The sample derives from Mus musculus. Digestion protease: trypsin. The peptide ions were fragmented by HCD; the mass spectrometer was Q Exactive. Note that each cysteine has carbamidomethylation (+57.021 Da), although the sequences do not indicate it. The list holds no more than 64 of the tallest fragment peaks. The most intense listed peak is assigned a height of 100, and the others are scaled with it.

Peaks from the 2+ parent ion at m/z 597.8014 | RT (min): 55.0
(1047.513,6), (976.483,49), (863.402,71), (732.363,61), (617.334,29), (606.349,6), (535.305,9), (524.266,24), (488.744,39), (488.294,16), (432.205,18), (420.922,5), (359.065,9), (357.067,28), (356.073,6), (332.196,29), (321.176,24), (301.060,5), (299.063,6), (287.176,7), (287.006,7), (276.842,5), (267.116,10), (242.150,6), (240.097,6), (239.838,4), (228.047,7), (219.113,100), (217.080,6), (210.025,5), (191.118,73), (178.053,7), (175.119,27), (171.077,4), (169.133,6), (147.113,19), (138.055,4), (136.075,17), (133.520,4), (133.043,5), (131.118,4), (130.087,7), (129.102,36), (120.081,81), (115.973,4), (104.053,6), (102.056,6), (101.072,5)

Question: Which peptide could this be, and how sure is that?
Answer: FALMDEQGKR
Conf.: 99%
Could also be: nothing close

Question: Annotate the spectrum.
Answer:
m/z 175.12: y1
m/z 488.29: y4
m/z 617.33: y5
m/z 732.36: y6
m/z 863.40: y7
m/z 432.21: y7++
m/z 976.48: y8
m/z 488.74: y8++
m/z 1047.51: y9
m/z 524.27: y9++
m/z 219.11: b2
m/z 332.20: b3
m/z 191.12: a2
m/z 101.07: imm(Q)
m/z 102.06: imm(E)
m/z 104.05: imm(M)
m/z 120.08: imm(F)

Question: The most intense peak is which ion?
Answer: m/z 219.113: b2, the first 2 residues (FA), charge 1+.

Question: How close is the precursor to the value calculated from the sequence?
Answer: A theoretical m/z of 597.8004 puts the error at +1.6 ppm.

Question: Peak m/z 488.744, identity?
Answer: It is y8++ at m/z 488.744: the last 8 residues (LMDEQGKR), charge 2+.

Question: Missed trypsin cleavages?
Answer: The peptide has 1, after K9.